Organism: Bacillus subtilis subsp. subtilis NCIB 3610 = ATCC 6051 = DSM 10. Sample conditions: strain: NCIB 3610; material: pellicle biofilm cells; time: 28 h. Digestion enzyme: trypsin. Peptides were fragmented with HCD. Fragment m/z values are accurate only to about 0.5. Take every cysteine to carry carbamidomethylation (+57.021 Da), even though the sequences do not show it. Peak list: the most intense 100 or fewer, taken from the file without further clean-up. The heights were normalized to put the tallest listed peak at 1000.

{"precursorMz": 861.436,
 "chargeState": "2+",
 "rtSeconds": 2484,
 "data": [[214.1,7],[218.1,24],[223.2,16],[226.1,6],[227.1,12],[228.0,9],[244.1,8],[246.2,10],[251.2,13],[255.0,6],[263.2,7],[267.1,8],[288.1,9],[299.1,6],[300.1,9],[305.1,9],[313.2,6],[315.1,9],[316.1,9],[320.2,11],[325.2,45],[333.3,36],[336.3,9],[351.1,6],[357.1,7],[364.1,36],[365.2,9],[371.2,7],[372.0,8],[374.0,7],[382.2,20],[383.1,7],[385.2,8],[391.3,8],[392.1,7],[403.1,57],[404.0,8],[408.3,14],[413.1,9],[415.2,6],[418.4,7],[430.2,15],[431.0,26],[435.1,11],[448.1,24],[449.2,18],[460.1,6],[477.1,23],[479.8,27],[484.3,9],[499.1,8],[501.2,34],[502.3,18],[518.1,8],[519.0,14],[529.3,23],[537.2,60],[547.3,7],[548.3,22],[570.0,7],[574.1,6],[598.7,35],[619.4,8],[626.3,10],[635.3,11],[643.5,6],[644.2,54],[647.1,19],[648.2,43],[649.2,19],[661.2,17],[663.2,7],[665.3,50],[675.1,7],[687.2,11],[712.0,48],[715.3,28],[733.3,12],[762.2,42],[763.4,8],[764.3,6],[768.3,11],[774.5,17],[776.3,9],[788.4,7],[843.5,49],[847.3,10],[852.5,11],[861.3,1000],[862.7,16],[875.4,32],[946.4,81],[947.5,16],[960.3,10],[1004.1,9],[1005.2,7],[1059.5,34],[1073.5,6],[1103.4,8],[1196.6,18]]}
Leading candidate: GEIPEHIAIIMDGNGR
Estimated confidence: confident, 99%
Could also be: nothing close
Modified residues: none
Cleavages seen: 9 of 15
Source protein: Isoprenyl transferase (uppS, O31751)
Protein positions: 29-44
Organism: Bacillus subtilis
Observed mass: 1720.857 Da
Peaks accounted for: 300.1: b(3) | 403.1: y(4) | 404.0: y(4) M+1 | 415.2: b(8)-H2O++ | 501.2: y(5)-NH3 | 518.1: y(5) | 598.7: y(11)++ | 635.3: a(6) | 649.2: y(6) | 663.2: b(6) | 712.0: y(13)++ | 762.2: y(7) | 763.4: y(7) M+1 | 776.3: b(7) | 847.3: b(8) | 852.5: prec-H2O++ | 875.4: y(8) | 946.4: y(9) | 947.5: y(9) M+1 | 1059.5: y(10) | 1073.5: b(10) | 1196.6: y(11)